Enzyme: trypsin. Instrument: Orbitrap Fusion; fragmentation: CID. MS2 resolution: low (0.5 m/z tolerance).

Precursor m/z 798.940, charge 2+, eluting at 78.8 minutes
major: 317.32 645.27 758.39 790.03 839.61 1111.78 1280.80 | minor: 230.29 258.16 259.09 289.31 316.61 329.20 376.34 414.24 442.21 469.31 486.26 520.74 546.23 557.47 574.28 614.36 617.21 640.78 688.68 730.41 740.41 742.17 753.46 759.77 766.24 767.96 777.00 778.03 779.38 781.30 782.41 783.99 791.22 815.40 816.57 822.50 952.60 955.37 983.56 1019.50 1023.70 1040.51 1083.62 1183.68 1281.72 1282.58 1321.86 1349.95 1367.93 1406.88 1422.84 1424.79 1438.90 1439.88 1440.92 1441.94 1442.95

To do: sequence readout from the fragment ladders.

The precursor's neutral mass is 1595.865 Da, given m/z 798.940 and charge 2+.

We read the y series from the C-terminus, starting from water plus a proton (19.018):
y ion 486.26: +467.24 = an unread stretch
y ion 557.47: +71.21 = A
y ion 614.36: +56.89 = G
y ion 839.61: +225.25 = possibly P + Q (order not shown)
y ion 952.60: +112.99 = L/I
y ion 1023.70: +71.10 = A
y ion 1183.68: +159.98 = C(+57.02)
y ion 1280.80: +97.12 = P
What remains between the final y ion and the whole peptide (MH+)? 316.07 = S with the terminal +229.16

b ladder from the N-terminus, baseline proton = 1.007:
b1 317.32: +316.31 = S with the terminal +229.16
b2 414.24: +96.92 = P
b3 574.28: +160.04 = C(+57.02)
b4 645.27: +70.99 = A
b5 758.39: +113.12 = L/I
b7 983.56: +225.17 = possibly P + Q (order not shown)
b8 1040.51: +56.95 = G
b9 1111.78: +71.27 = A
b11 1321.86: +210.08 = possibly L/I + P (order not shown)
b12 1422.84: +100.98 = T
Delta (MH+ - H2O - last b): 156.02 = R

The steps fix [+229.1629]-SPC[+57.0215]AL<225.17>GA<210.08>TR, where a mass stands for residues that they leave open. Read L as L or I.

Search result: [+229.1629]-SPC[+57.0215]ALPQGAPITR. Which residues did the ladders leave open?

225.17 Da is PQ, whose residues add up to 225.111.
210.08 Da is PI, whose residues add up to 210.137.
Peptide mass: 1595.866 Da (calculated).

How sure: 99%
Peaks accounted for:
258.16  y2-H2O
289.31  a1
317.32  b1
414.24  b2
469.31  y4-NH3
486.26  y4
546.23  a3
557.47  y5
574.28  b3
614.36  y6
640.78  y12^2+
645.27  b4
730.41  a5
740.41  b5-H2O
758.39  b5
790.03  precursor-H2O^2+
822.50  y8-NH3
839.61  y8
952.60  y9
983.56  b7
1023.70  y10
1040.51  b8
1083.62  a9
1111.78  b9
1183.68  y11
1280.80  y12
1281.72  y12 M+1
1321.86  b11
1422.84  b12